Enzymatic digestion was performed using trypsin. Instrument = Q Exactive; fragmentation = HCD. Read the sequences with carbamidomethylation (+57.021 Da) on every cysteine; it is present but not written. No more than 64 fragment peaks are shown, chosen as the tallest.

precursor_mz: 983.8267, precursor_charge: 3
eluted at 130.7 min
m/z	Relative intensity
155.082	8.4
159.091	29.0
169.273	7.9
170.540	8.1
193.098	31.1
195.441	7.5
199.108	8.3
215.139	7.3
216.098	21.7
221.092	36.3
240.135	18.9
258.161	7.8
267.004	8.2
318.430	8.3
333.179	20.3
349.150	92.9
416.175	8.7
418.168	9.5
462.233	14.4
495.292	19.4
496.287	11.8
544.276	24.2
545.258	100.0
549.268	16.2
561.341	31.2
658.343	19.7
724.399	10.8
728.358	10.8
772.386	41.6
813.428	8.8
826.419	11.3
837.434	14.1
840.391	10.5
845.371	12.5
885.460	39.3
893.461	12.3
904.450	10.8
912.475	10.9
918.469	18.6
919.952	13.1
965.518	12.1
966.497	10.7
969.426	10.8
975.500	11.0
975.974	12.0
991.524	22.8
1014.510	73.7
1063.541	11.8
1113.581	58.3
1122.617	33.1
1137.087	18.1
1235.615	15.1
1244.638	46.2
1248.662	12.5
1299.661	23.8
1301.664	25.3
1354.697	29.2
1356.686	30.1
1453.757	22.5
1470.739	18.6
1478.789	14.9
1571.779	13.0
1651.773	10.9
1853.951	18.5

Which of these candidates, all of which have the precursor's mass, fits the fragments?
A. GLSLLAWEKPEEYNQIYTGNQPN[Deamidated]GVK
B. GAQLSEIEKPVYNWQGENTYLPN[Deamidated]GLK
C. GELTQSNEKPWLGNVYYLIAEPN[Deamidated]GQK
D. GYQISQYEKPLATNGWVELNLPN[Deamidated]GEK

Best fit: D
Matching the b and y ions to the spectrum gives 0 for A, 1 for B, 1 for C and 19 for D.

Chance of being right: 98%
Explained peaks: 333.179 (y3), 545.258 (y5), 658.343 (y6), 772.386 (y7), 885.460 (y8), 1014.510 (y9), 1113.581 (y10), 1299.661 (y11), 1356.686 (y12), 1470.739 (y13), 1571.779 (y14), 1137.087 (y20++), 1244.638 (y22++), 221.092 (b2), 349.150 (b3), 462.233 (b4), 549.268 (b5), 840.391 (b7), 969.426 (b8), 918.469 (y17-NH3++), 1235.615 (y22-H2O++), 193.098 (a2), 216.098 (SQ internal), 159.091 (imm(W))